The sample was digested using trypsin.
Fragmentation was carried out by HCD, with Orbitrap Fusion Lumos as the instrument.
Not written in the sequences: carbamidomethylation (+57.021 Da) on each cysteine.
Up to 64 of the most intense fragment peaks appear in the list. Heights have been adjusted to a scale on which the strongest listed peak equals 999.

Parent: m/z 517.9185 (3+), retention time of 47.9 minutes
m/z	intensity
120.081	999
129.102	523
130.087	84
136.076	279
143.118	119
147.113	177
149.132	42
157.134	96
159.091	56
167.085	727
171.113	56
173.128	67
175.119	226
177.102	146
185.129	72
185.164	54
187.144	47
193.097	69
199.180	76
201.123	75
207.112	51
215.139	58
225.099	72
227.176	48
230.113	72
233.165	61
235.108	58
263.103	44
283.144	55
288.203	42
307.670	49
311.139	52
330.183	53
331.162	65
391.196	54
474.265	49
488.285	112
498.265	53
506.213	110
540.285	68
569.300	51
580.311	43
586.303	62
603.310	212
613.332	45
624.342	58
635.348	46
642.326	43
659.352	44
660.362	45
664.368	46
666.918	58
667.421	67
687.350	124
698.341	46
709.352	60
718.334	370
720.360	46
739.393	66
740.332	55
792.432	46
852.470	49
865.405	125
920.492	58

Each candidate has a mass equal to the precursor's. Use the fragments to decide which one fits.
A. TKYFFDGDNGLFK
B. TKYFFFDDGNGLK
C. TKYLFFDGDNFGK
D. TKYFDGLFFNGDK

Option B.

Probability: 99%
Peak labels:
- Imm-F, 120.081
- y(1)-H2O, 129.102
- y(7), 718.334
- Imm-Y, 136.076
- y(6), 603.310
- y(1), 147.113
- y(8), 865.405
- b(5), 687.350
- y(5), 488.285
- y(1)-NH3, 130.087
- b(4), 540.285
- KYFF internal, 586.303
- a(5), 659.352